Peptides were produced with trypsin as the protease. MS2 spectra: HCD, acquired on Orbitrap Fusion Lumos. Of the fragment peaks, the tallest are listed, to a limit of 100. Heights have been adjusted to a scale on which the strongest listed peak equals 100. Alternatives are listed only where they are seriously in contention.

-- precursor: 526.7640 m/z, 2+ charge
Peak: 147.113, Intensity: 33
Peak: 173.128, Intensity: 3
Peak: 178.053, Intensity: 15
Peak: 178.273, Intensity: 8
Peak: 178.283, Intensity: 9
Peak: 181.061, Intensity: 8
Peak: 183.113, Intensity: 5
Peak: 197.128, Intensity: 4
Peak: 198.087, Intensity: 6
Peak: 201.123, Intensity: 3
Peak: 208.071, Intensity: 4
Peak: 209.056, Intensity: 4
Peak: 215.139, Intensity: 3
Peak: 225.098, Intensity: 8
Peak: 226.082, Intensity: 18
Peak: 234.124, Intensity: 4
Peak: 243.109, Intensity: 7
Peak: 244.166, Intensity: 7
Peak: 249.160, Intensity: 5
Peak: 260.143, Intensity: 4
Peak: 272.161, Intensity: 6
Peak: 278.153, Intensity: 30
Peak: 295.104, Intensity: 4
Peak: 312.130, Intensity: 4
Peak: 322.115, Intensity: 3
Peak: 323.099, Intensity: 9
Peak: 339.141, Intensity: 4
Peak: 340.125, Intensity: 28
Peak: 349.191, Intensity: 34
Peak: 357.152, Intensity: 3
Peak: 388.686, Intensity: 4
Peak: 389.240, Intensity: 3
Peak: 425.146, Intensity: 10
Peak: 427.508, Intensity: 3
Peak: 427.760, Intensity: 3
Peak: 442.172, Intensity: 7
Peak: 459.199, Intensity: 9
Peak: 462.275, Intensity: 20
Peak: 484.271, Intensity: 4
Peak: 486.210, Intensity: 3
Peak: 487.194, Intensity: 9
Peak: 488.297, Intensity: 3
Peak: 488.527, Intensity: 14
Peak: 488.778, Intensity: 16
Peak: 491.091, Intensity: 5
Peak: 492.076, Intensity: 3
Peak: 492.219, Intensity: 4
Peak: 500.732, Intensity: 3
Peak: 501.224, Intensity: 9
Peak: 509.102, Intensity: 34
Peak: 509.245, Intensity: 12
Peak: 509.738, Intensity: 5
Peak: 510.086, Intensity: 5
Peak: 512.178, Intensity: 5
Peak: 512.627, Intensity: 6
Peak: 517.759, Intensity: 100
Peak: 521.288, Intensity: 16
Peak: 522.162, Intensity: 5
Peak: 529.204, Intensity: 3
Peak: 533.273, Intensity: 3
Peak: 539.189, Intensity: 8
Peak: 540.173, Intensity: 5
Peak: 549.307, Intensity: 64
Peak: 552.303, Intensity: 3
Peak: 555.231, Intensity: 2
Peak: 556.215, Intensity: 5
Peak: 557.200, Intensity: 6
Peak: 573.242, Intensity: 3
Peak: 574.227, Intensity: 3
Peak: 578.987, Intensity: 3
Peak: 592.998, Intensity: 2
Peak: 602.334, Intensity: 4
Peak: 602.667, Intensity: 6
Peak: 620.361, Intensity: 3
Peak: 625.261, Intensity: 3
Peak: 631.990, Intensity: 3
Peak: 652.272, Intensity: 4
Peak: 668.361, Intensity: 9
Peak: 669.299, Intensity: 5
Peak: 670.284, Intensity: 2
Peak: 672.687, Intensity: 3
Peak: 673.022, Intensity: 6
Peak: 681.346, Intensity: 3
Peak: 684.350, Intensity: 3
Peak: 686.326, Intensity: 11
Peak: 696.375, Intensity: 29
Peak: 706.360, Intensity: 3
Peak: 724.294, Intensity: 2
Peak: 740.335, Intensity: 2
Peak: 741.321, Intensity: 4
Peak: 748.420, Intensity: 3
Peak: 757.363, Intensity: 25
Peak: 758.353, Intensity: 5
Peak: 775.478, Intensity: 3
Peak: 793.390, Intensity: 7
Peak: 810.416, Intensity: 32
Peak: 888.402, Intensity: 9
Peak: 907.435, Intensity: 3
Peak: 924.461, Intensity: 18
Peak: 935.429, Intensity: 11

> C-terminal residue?
Residue: lysine (K).

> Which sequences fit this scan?
QNNFSLAMK - 99%

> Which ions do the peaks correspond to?
ion	m/z
y1	147.113
int. SL-CO	173.128
int. SL-H2O	183.113
int. SL	201.123
b2-H2O	225.098
b2-NH3	226.082
b2	243.109
y2-H2O	260.143
int. SLA	272.161
y2	278.153
b3-H2O	339.141
b3-NH3	340.125
y3	349.191
b3	357.152
y4	462.275
b4-H2O	486.210
b4-NH3	487.194
precursor-H2O^2+	517.759
y5	549.307
b5-H2O	573.242
b5-NH3	574.227
b6-H2O	686.326
y6	696.375
b7-H2O	757.363
b7-NH3	758.353
y7-NH3	793.390
y7	810.416
b8-H2O	888.402
y8-NH3	907.435
y8	924.461

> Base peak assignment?
m/z 517.759 is labelled precursor-H2O^2+, which refers to the whole peptide after loss of water.

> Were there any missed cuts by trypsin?
Count: 0.

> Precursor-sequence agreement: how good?
Against the calculated m/z of 526.7633, the error is +1.3 ppm.